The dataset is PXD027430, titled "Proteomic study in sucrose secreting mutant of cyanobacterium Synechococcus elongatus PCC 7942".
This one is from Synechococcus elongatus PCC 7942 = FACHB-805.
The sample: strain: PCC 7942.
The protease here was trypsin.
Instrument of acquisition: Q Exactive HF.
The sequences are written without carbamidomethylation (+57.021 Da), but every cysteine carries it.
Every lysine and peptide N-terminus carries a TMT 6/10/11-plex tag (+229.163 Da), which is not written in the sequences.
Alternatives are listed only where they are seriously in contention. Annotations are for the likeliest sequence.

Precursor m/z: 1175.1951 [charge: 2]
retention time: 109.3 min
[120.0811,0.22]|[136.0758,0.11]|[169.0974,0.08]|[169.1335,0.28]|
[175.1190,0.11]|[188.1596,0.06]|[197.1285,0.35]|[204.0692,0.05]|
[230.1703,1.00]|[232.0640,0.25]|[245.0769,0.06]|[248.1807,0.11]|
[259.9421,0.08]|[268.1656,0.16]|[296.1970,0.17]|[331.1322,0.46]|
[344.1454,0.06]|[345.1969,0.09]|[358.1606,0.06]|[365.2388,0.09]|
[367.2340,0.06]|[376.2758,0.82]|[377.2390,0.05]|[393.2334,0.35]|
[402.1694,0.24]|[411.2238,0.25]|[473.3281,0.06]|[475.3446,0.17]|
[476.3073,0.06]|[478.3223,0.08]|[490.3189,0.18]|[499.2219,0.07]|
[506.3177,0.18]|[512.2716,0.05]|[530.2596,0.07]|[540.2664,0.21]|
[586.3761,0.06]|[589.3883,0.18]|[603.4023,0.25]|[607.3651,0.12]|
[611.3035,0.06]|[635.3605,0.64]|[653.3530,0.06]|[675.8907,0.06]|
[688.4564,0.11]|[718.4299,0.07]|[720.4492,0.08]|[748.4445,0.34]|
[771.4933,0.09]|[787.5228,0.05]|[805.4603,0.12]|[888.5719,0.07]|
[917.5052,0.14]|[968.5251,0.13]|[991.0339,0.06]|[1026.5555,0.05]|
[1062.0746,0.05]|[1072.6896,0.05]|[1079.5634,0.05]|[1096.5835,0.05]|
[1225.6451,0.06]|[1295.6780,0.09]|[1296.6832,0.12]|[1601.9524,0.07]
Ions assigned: [(376.28, "y1"), (490.32, "y2"), (589.39, "y3"), (688.46, "y4"), (787.52, "y5"), (888.57, "y6"), (1072.69, "y8"), (1601.95, "y13"), (393.23, "b1"), (506.32, "b2"), (635.36, "b3"), (748.44, "b4"), (365.24, "a1"), (478.32, "a2"), (607.37, "a3"), (720.45, "a4"), (268.17, "PVA internal"), (530.26, "PVAFD internal"), (120.08, "Imm-F"), (136.08, "Imm-Y"), (230.17, "tag ion")]
Proposed sequence: YIELPVAFDALTVVVNK - 99%
PTMs: only the fixed ones | Molecular formula: C106[13C]8H183N21[15N]2O29 | Mass error: -0.2 ppm | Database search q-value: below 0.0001 | Precursor neutral mass: 2348.376 Da